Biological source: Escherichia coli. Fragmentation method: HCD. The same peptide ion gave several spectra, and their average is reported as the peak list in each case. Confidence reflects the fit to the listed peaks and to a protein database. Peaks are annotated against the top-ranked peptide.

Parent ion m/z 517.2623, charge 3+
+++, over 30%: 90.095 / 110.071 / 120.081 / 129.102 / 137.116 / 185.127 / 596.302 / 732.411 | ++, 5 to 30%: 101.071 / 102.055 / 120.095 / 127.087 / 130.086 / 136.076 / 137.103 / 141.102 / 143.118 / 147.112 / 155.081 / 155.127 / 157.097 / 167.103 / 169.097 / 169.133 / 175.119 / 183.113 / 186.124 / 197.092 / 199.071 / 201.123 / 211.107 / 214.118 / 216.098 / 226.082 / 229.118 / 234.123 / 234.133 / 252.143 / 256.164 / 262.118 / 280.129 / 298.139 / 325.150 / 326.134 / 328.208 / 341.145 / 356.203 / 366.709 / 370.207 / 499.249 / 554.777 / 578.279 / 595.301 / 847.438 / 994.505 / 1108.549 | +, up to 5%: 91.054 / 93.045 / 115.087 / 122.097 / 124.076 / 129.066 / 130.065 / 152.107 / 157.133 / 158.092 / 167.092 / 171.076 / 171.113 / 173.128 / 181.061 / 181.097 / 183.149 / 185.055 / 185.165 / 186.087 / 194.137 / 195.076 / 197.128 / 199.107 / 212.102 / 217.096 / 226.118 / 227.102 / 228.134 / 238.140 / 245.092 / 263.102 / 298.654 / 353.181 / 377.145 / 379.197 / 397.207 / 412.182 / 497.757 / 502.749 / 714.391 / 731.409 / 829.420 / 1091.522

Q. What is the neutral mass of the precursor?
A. 1548.765 Da, found by subtracting 1.00728 from the m/z and multiplying the difference by 3.

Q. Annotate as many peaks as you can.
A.
- 185.127: y1 +R[Label:13C(6)15N(4)]
- 256.164: y2 +A
- 370.207: y3 +N
- 499.249: y4 +E
- 596.302: y5 +P
- 298.654: y5 2+
- 732.411: y6 +K[Label:13C(6)15N(2)]
- 366.709: y6 2+
- 847.438: y7 +D
- 994.505: y8 +F
- 497.757: y8 2+
- 1108.549: y9 +N
- 554.777: y9 2+
- 214.118: b2 +VN
- 353.181: y3-NH3
- 829.420: y7-H2O
- 1091.522: y9-NH3
- 595.301: y10-H2O 2+
- 197.092: b2-NH3
- 325.150: b3-H2O
- 326.134: b3-NH3
- 186.124: a2
- 341.145: internal-PEN
- 377.145: internal-NFD
- 412.182: internal-PENA
- 102.055: Imm-E
- 120.081: Imm-F

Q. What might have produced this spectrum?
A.
1) VNEVNFDK[Label:13C(6)15N(2)]PENAR[Label:13C(6)15N(4)] [very high]

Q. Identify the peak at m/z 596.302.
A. You are looking at y5 at m/z 596.302, which corresponds to the last 5 residues (PENAR), charge 1+.

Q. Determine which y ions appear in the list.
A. y1, y2, y3, y4, y5, y6, y7, y8 and y9.